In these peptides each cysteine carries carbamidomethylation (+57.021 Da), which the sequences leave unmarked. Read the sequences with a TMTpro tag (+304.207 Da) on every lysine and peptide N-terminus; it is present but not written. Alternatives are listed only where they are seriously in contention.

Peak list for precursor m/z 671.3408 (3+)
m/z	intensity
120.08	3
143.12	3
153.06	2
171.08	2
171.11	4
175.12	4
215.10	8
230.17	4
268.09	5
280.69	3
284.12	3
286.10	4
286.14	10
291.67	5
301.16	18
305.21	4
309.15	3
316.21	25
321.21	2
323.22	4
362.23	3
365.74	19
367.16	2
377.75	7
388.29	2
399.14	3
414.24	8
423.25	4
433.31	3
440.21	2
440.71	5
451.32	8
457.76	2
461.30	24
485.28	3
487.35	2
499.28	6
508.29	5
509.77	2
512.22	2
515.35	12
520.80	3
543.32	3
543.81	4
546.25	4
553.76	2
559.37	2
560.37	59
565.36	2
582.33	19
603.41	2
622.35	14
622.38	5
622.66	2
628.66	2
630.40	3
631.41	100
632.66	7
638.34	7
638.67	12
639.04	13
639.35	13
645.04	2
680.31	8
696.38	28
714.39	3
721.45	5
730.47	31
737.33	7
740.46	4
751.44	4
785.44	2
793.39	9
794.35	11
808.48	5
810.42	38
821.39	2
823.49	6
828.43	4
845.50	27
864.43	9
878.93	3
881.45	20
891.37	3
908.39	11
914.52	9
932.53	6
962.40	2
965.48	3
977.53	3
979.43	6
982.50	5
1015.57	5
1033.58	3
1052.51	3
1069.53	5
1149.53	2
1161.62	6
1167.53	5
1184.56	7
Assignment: GVVAVDSTANGGPALGS[+79.9663]R
Estimated confidence: 0.98
Modifications: phosphorylation on S17
Molecular formula: C75[13C]7H140N23[15N]2O31P
Precursor error: -2.7 ppm
Cleavages seen: 15 of 17
Neutral mass: 2011.001 Da
Residues whose order the peaks leave open: P13-A14, G16-S17
Ion assignments:
| m/z | ion |
|---|---|
| 175.12 | y1 |
| 399.14 | y3 |
| 512.22 | y4 |
| 680.31 | y6 |
| 737.33 | y7 |
| 794.35 | y8 |
| 908.39 | y9 |
| 979.43 | y10 |
| 362.23 | b1 |
| 461.30 | b2 |
| 560.37 | b3 |
| 631.41 | b4 |
| 730.47 | b5 |
| 845.50 | b6 |
| 932.53 | b7 |
| 1033.58 | b8 |
| 301.16 | y3-H3PO4 |
| 414.24 | y4-H3PO4 |
| 485.28 | y5-H3PO4 |
| 582.33 | y6-H3PO4 |
| 291.67 | y6-H3PO4++ |
| 639.35 | y7-H3PO4 |
| 696.38 | y8-H3PO4 |
| 810.42 | y9-H3PO4 |
| 891.37 | y9-NH3 |
| 881.45 | y10-H3PO4 |
| 962.40 | y10-NH3 |
| 982.50 | y11-H3PO4 |
| 1069.53 | y12-H3PO4 |
| 1184.56 | y13-H3PO4 |
| 914.52 | b7-H2O |
| 1015.57 | b8-H2O |
| 433.31 | a2 |
| 603.41 | a4 |
| 143.12 | internal VA-CO |
| 171.11 | internal VA |
| 215.10 | internal VD |
| 286.14 | internal AVD |
| 305.21 | whole tag |

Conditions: Proteolysis was carried out with trypsin. MS2 fragmentation method: HCD.